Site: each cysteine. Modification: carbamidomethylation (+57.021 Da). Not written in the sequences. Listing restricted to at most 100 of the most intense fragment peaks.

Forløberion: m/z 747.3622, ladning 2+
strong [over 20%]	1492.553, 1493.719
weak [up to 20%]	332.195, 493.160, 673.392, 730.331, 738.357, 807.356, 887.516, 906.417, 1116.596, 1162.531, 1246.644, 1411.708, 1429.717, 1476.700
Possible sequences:
1. M[Oxidation]TEDNK[hydroxyisobutyryl]DLIQGK, probability 40%
2. other, probability 60%
Precursor neutral mass: 1492.710 Da
Fragment annotation: y3 at 332.195 | y6 at 673.392 | y7 at 887.516 | y9 at 1116.596 | b4 at 493.160 | b9 at 1162.531 | parent-18^2+ at 738.357 | parent at 1493.719

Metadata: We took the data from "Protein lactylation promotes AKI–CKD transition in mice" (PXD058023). This one is from Mus musculus. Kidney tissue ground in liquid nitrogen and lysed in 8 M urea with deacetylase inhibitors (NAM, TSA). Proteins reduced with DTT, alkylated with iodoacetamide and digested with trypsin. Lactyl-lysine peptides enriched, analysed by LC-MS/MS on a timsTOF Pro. Conditions of this sample: material: kidney. Digestion protease: trypsin. Instrument | timsTOF Pro. The software merged each recognised isotope cluster into one peak at charge 1.